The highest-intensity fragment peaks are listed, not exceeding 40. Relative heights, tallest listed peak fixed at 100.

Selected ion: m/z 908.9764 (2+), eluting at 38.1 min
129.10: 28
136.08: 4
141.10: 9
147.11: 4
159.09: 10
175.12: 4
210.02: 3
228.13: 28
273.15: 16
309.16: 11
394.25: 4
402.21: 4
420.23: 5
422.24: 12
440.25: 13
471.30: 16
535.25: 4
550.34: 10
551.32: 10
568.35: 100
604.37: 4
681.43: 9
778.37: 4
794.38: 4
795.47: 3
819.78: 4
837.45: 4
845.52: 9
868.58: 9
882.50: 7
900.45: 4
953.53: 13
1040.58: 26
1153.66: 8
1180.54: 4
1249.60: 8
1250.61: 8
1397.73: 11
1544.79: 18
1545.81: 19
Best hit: (cam)-SKFDELSASNLPPNLK
Est. probability: 0.45
Other possibilities: SK(cam)FDELSASNLPPNLK, 0.25
Too few site-determining ions to place the modification firmly.
Precursor neutral mass: 1815.938 Da
What each peak is, taking the likeliest candidate:
ion	m/z
y1-H2O	129.10
y1	147.11
int(NL)	228.13
b2	273.15
int(PPN)	309.16
b3-H2O	402.21
b3	420.23
int(NLPP)	422.24
y4	471.30
b4	535.25
y5-NH3	551.32
y5	568.35
y6	681.43
y7	795.47
y8	882.50
precursor-NH3^2	900.45
y9	953.53
y10	1040.58
y11	1153.66
b11	1249.60
b11 iso1	1250.61
y13	1397.73
y14	1544.79

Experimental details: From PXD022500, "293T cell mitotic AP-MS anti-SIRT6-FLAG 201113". Sample from Homo sapiens. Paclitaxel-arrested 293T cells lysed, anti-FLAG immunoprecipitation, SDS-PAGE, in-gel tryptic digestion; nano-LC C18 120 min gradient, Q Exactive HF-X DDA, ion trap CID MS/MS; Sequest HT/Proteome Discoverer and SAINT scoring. Sample conditions: strain: HEK293T; material: cells; treatment: paclitaxel (mitotic arrest); time: mitosis; medium: DMEM with 10% fetal bovine serum; extract: anti-FLAG immunoprecipitation, in-gel digest. The peptides result from digestion with trypsin. Fragmentation was carried out by HCD.